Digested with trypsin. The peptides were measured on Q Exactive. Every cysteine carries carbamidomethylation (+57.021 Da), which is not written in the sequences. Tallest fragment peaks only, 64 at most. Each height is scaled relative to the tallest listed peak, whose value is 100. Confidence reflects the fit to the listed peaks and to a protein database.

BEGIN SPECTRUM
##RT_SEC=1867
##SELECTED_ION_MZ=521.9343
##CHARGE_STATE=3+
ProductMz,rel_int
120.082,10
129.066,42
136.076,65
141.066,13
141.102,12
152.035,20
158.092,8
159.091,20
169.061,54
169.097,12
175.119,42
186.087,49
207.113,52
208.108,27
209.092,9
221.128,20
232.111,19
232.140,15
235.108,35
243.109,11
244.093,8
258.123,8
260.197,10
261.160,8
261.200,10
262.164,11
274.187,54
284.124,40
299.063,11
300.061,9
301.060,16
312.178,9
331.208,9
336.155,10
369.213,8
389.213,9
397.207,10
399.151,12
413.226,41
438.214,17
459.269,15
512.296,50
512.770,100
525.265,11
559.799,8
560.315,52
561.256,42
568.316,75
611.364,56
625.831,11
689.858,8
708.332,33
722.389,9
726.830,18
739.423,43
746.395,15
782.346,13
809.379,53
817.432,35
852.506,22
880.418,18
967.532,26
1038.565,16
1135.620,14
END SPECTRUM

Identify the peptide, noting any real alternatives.
GQGADPADLQVVTHR
ID confidence: near certain, 99%
Not ruled out: none

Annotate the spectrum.
158.092 a2
169.061 b2-NH3
175.119 y1
186.087 b2
243.109 b3
244.093 internal GAD
284.124 internal ADP
312.178 y2
397.207 internal PADL
399.151 internal DPAD
413.226 y3
512.296 y4
525.265 internal PADLQ
559.799 y10-NH3++
568.316 y10++
611.364 y5
625.831 y11++
689.858 y13++
722.389 y6-NH3
739.423 y6
852.506 y7
967.532 y8
1038.565 y9
1135.620 y10
Probably mixed in: YATFGDDVR (2+, m/z 522.24): b2 235.108, y2 274.187, b3 336.155, y3 389.213, y6 708.332, y7 809.379, y8 880.418